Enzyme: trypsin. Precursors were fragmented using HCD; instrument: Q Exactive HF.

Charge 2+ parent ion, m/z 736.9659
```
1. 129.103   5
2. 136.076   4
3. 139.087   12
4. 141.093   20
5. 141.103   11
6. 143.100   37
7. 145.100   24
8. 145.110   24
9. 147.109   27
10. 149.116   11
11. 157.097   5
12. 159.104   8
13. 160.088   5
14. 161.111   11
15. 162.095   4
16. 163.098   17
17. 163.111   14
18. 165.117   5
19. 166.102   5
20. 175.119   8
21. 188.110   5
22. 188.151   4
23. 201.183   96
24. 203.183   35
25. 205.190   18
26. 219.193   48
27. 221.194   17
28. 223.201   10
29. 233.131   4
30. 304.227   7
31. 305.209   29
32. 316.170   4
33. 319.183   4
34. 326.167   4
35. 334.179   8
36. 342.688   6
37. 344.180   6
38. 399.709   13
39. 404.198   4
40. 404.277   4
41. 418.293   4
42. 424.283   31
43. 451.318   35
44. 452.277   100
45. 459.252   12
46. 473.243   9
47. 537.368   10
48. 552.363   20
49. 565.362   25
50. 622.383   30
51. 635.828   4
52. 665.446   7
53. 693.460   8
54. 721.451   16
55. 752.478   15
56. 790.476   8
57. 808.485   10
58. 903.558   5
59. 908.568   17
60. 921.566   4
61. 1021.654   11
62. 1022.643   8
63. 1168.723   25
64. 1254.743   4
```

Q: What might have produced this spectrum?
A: (+304.21)-FIGVSLTK(+304.21) - very high

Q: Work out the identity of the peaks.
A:
* 305.21 = whole tag
* 424.28 = a1+
* 451.32 = y1+
* 452.28 = b1+
* 537.37 = a2+
* 552.36 = y2+
* 565.36 = b2+
* 622.38 = b3+
* 665.45 = y3+
* 693.46 = a4+
* 721.45 = b4+
* 752.48 = y4+
* 790.48 = b5-H2O+
* 808.49 = b5+
* 903.56 = b6-H2O+
* 908.57 = y6+
* 921.57 = b6+
* 1021.65 = y7+

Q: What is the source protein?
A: UDP-glucose 4-epimerase (MAE_46480, B0JUM2), residues 11 to 18.